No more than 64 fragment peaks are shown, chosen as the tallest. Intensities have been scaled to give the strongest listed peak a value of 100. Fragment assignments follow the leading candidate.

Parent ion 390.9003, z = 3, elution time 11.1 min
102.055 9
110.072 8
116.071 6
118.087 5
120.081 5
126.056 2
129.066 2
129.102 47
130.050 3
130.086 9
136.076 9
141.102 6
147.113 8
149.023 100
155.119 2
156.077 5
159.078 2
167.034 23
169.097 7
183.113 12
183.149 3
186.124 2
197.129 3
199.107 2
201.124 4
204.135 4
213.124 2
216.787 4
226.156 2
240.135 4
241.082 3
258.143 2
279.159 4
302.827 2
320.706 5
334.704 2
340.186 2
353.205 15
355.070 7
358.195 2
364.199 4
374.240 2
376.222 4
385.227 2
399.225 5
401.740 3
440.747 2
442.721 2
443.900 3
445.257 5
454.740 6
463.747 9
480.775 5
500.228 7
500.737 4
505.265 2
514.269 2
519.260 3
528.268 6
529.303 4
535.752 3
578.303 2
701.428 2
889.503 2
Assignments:
147.113 → y1 +K
204.135 → y2 +G
374.240 → y4 +AV
701.428 → y8
401.740 → y9 2+ +T
889.503 → y10 +S
445.257 → y10 2+
480.775 → y11 2+ +A
529.303 → y12 2+ +P
353.205 → y12 3+
399.225 → b9 2+
129.102 → y1-H2O
130.086 → y1-NH3
186.124 → y2-H2O
183.149 → a2
385.227 → parent-NH3 3+
Candidate sequences: {"IPASTGAAKAVGK": "90%"}
Chemical formula: C51H91N15O16
Theoretical neutral mass: 1169.6768 Da
Precursor error: +1.9 ppm

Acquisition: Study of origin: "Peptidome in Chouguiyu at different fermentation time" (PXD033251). Origin (species): Siniperca chuatsi. Sample conditions: material: fermented fish (Chouguiyu); treatment: spontaneous fermentation; time: 8 days fermentation; extract: peptide extract (0.01 M HCl, ethanol deproteinised). Was there a digestion step? No, the peptides were measured without protease treatment. Instrument: Q Exactive HF, HCD.